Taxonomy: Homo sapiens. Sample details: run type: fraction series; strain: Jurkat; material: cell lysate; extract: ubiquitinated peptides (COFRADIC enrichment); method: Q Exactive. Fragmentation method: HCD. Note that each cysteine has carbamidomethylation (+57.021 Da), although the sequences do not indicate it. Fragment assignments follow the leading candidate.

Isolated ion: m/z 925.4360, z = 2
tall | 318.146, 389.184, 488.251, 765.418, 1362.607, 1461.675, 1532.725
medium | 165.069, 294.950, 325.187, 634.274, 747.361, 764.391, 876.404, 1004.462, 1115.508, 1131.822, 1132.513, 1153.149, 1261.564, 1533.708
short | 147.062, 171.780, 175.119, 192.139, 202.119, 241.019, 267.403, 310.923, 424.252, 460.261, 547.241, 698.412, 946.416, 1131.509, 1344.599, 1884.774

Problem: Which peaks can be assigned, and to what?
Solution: y1 at 175.12 | y4 at 547.24 | y5 at 634.27 | y6 at 747.36 | y7 at 876.40 | y9 at 1004.46 | y10 at 1132.51 | y11 at 1261.56 | y12 at 1362.61 | y13 at 1461.68 | y14 at 1532.73 | b2 at 318.15 | b3 at 389.18 | b4 at 488.25 | y10-NH3 at 1115.51 | y12-H2O at 1344.60 | b3-CH4SO at 325.19 | b4-CH4SO at 424.25 | a4 at 460.26

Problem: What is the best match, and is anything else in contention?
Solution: {"[Acetyl]-M[Oxidation]KAVTEQGAELSNEER": "confident, 99%"}

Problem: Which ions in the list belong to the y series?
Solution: y1, y4, y5, y6, y7, y9, y10, y11, y12, y13 and y14.

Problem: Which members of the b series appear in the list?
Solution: b2, b3 and b4.

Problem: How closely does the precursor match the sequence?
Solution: Calculated m/z 925.4335 implies an error of +2.8 ppm.